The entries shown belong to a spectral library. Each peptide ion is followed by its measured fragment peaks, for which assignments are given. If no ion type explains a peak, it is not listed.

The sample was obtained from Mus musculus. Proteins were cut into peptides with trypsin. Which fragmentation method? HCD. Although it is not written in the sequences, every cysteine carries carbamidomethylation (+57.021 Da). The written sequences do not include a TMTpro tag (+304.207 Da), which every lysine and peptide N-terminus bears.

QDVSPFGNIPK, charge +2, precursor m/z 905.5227
305.2136;58 = whole tag
405.2790;27 = a(1)
416.1930;49 = int PFGN
433.2743;120 = b(1)
451.3203;59 = y(1)
529.2770;24 = int PFGNI
548.3018;343 = b(2)
548.3740;999 = y(2)
619.3742;30 = a(3)
647.3694;230 = b(3)
661.4574;66 = y(3)
706.4072;31 = a(4)
716.3904;42 = b(4)-H2O
734.4013;430 = b(4)
775.5007;38 = y(4)
832.5222;97 = y(5)
896.5176;60 = parent-H2O++
897.0096;90 = parent-NH3++
950.5274;37 = a(6)
978.5239;74 = b(6)
979.5892;24 = y(6)
1035.5449;57 = b(7)
1076.6427;250 = y(7)
1121.5908;41 = a(8)
1149.5872;375 = b(8)
1163.6744;121 = y(8)
1234.6783;89 = a(9)
1262.6650;374 = b(9)
1377.7690;50 = y(10)
How sure: secure, 99%

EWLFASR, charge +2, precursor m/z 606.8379
120.0807;556 = Imm-F
158.0924;245 = y(1)-NH3
159.0913;177 = Imm-W
175.1189;868 = y(1)
245.1239;240 = y(2)-NH3
262.1503;102 = y(2)
316.1617;220 = y(3)-NH3
333.1880;67 = y(3)
406.2608;71 = a(1)
434.2567;440 = b(1)
480.2570;109 = y(4)
518.2770;56 = int WLFA
592.3406;74 = a(2)
593.3400;140 = y(5)
597.8328;458 = parent-H2O++
620.3369;427 = b(2)
733.4211;999 = b(3)
762.3914;81 = y(6)-NH3
779.4195;683 = y(6)
852.4940;97 = a(4)
880.4878;518 = b(4)
951.5251;286 = b(5)
1038.5566;250 = b(6)
How sure: secure, 99%

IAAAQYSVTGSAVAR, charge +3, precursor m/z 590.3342
136.0756;824 = Imm-Y
143.0813;17 = int AA
158.0924;20 = y(1)-NH3
159.1127;70 = int SV-CO
175.1189;132 = y(1)
187.1078;28 = int SV
200.1029;141 = int AQ
201.1234;42 = int VT
223.1078;29 = int YS-CO
229.1297;42 = y(2)-NH3
233.0921;57 = int YS-H2O
246.1560;41 = y(2)
251.1025;45 = int YS
270.1450;19 = int SVT-H2O
271.1399;25 = int AAQ
288.1552;29 = int SVT
305.2138;24 = whole tag
317.1462;22 = int TGSA
345.2251;38 = y(3)
390.3037;39 = a(1)
416.2617;55 = y(4)
418.2987;144 = b(1)
489.3362;260 = b(2)
503.2939;110 = y(5)
532.3795;26 = a(3)
560.3149;534 = y(6)
560.3732;838 = b(3)
631.4102;554 = b(4)
643.3524;39 = y(7)-H2O
661.3624;999 = y(7)
731.4741;62 = a(5)
742.4193;21 = y(8)-H2O
759.4689;776 = b(5)
760.4298;265 = y(8)
829.4520;50 = y(9)-H2O
847.4631;514 = y(9)
922.5327;69 = b(6)
991.5535;139 = b(7)-H2O
1009.5622;37 = b(7)
1010.5240;250 = y(10)
How sure: secure, 99%